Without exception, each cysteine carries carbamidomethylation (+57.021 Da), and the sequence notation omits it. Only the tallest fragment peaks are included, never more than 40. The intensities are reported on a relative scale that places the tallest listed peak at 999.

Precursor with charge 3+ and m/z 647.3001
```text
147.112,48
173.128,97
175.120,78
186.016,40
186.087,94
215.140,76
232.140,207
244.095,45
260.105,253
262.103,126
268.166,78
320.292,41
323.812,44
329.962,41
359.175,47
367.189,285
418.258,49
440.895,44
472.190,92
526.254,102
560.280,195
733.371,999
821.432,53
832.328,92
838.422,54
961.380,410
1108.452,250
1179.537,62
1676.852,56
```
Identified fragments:
147.112	y1
367.189	y7++
472.190	b8-H2O++
733.371	y7
961.380	b8
1108.452	b9
Peptide matches: {"REDSQTDEFVPDSLSSK": 0.90}
Mods: none
Chemical formula: C80H126N22O34
Error: -1.1 ppm
Matched intensity: 51%
Bonds covered: 4 of 16
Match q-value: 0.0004
From protein: Uncharacterized protein byn-1 (byn-1, Q20932)
Organism: Caenorhabditis elegans
Precursor neutral mass: 1938.878 Da
Residues the ladder does not order: R1-E8, P11-S16

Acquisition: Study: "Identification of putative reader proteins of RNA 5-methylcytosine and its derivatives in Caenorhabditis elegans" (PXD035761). In terms of species, the sample is from Caenorhabditis elegans. The digestion used trypsin. The data come from Q Exactive. These are deconvoluted peaks, so an ion of higher charge, the precursor included, can appear at its 1+ m/z.